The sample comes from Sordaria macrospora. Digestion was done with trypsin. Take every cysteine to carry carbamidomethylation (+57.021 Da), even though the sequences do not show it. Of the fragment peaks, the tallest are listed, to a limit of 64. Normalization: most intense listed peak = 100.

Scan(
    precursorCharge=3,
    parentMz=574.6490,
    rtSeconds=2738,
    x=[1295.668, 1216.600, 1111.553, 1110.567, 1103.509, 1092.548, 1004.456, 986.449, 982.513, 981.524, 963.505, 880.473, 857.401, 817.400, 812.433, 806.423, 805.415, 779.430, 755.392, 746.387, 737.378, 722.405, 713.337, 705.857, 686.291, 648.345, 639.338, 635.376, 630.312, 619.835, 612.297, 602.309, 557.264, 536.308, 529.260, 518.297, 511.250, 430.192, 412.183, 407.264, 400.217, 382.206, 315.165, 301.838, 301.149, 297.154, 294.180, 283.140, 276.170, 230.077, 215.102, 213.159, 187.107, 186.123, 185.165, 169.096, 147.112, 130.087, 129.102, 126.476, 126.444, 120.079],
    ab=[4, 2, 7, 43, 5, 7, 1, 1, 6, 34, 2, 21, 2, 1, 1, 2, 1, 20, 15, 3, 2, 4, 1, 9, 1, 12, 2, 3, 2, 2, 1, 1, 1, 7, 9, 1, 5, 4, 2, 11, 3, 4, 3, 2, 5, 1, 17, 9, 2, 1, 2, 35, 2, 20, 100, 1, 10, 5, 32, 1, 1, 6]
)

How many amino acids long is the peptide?
16 amino acid residues.

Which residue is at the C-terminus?
It is lysine (K).

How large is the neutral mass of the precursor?
1720.925 Da = 3 × (m/z − 1.00728).

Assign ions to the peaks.
120.079,immonium F
129.102,y1-H2O
130.087,y1-NH3
147.112,y1
169.096,internal SV-H2O
185.165,a2
186.123,internal GK
187.107,internal SV
213.159,b2
215.102,internal VD
276.170,y2-H2O
294.180,y2
297.154,internal GKE-H2O
301.149,internal DGK
315.165,internal GKE
400.217,internal VDGK
407.264,y3
430.192,internal DGKE
518.297,y4-H2O
536.308,y4
619.835,y11^2
635.376,y5
639.338,y12-H2O^2
648.345,y12^2
705.857,y13^2
722.405,y6
746.387,y14-H2O^2
755.392,y14^2
779.430,y7
880.473,y8
963.505,y9-H2O
981.524,y9
982.513,b10-H2O
1092.548,y10-H2O
1110.567,y10

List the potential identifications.
VIVDGKETTGSVELFK (0.99)

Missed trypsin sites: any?
Yes, 1: after K6.

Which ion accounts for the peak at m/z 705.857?
That peak, m/z 705.857, is y13^2: the last 13 residues (DGKETTGSVELFK), charge 2+.

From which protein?
Argininosuccinate synthase (SMACR_05724, A0A8S9A3T6), residues 240 to 255.

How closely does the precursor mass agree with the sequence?
Referenced to the computed m/z of 574.6488, the error is +0.3 ppm.